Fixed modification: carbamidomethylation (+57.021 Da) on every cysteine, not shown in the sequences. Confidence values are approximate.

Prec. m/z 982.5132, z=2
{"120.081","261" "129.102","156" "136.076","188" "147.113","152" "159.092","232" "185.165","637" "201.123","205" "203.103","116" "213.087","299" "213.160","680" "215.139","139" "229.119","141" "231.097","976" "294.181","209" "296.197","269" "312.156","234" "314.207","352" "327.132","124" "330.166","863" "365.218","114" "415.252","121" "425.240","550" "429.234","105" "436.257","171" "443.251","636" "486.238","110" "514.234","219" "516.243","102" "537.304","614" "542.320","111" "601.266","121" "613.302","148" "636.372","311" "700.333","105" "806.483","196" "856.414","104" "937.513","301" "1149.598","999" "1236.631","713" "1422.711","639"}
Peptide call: LVTEVWSPDMGLVTAAFK [firm]
Elemental formula: C91H142N20O26S
Calculated monoisotopic mass: 1963.0125 Da
Precursor mass error: -0.3 ppm
Matched intensity: 92%
Cleavages seen: 14 of 17
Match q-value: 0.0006
Measured neutral mass: 1963.012 Da
Residues the ladder does not order: L1-V2, P8-D9, G11-L12
Peak identities:
m/z 147.113: y1
m/z 294.181: y2
m/z 365.218: y3
m/z 436.257: y4
m/z 537.304: y5
m/z 636.372: y6
m/z 806.483: y8
m/z 937.513: y9
m/z 1149.598: y11
m/z 1236.631: y12
m/z 1422.711: y13
m/z 213.160: b2
m/z 314.207: b3
m/z 443.251: b4
m/z 542.320: b5
m/z 129.102: y1-H2O
m/z 296.197: b3-H2O
m/z 425.240: b4-H2O
m/z 185.165: a2
m/z 201.123: int. VT
m/z 203.103: int. TE-CO
m/z 213.087: int. PD
m/z 229.119: int. EV
m/z 231.097: int. TE
m/z 312.156: int. VTE-H2O
m/z 330.166: int. VTE
m/z 429.234: int. VTEV
m/z 514.234: int. PDMGL
m/z 516.243: int. TEVW
m/z 613.302: int. PDMGLV
m/z 120.081: immonium F
m/z 159.092: immonium W

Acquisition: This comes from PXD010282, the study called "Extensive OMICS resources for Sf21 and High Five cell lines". Species in the dataset: Spodoptera frugiperda and Trichoplusia ni. Conditions of this sample: strain: Sf21; material: cells; extract: tryptic peptides, high pH reversed-phase prefractionated; method: MaxQuant Andromeda peak list, HCD FTMS. The protein sample was treated with trypsin for digestion. The software merged each recognised isotope cluster into one peak at charge 1.